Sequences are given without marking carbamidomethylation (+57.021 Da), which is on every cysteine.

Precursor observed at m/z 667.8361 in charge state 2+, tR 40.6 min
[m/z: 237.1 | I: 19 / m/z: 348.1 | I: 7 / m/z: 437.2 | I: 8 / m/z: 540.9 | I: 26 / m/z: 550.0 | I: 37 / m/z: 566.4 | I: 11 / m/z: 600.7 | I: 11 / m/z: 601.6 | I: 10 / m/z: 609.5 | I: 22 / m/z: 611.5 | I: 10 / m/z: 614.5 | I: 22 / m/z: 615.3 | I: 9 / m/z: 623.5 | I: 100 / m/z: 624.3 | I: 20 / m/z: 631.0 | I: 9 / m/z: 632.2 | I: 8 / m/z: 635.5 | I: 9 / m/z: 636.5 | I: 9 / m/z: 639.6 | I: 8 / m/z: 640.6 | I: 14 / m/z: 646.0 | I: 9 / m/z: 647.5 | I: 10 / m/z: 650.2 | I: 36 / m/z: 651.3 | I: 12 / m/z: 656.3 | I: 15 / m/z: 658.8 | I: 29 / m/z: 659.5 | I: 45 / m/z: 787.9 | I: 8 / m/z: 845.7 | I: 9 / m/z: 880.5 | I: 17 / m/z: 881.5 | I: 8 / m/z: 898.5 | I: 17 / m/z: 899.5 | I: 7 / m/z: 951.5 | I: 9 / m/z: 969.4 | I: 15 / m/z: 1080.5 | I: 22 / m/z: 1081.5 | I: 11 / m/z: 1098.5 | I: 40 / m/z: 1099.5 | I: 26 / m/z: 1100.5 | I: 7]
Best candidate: EQLRELEAEFA - 0.50; alternatively EQIRELEAEFA - 0.50
The I/L forms fit the peaks equally well.
Ion assignments under the best match: 237.1 (y2); 348.1 (y3-H2O); 437.2 (y4); 550.0 (b9^2); 623.5 (b10^2); 656.3 (b5); 658.8 (precursor-H2O^2); 880.5 (b7-H2O); 898.5 (b7); 899.5 (b7 isotope); 951.5 (b8-H2O); 969.4 (b8); 1080.5 (b9-H2O); 1098.5 (b9); 1099.5 (b9 isotope)

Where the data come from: Instrument: Orbitrap Fusion ETD, CID. MS2 resolution: low (0.5 m/z tolerance). The peptides are synthetic standards.